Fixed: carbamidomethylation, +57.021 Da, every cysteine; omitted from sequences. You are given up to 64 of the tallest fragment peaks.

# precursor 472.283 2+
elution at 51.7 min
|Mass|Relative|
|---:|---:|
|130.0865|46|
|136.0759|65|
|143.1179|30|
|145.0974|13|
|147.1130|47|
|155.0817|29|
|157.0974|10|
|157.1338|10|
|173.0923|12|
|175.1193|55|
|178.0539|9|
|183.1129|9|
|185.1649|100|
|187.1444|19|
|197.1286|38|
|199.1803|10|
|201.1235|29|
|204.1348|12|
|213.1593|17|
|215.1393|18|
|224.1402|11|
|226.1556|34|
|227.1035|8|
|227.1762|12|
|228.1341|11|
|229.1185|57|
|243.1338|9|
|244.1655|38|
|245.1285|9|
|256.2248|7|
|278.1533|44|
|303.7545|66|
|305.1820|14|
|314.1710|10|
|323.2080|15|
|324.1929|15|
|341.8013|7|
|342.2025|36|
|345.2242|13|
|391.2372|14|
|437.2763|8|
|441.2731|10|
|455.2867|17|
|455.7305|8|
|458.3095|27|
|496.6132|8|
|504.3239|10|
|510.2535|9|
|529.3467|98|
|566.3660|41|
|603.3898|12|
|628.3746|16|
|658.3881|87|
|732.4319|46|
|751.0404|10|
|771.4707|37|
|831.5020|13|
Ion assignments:
m/z 175.12: y1 +R
m/z 345.22: y3 +LG
m/z 458.31: y4 +L
m/z 529.35: y5 +A
m/z 658.39: y6 +E
m/z 771.47: y7 +L
m/z 173.09: b2 +AT
m/z 155.08: b2-18
m/z 145.10: a2
m/z 314.17: LEA internal
Peptide call: ATLEALLGR - very high, 99%
Elemental formula: C41H74N12O13
Share of listed intensity explained: 26%
Bonds covered: 6 of 8
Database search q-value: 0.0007
Protein: Synemin (SYNM, A0A9L0S1K2)
Residues: 128-136
Order not shown by the fragments: A1-T2, L7-G8
Likely interfering peptide: IVEVLLMK, charge 2, m/z 472.80; its peaks: y1 147.11, b2 213.16, y2 278.15, b3 342.20, y3 391.24, b4 441.27, y4 504.32, y5 603.39, y6 732.43, y7 831.50

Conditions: The sample originates from Equus caballus. Sample conditions: material: dental pulp of cheek tooth; extract: guanidine hydrochloride extract. Digestion: trypsin. The spectra were recorded on Q Exactive HF.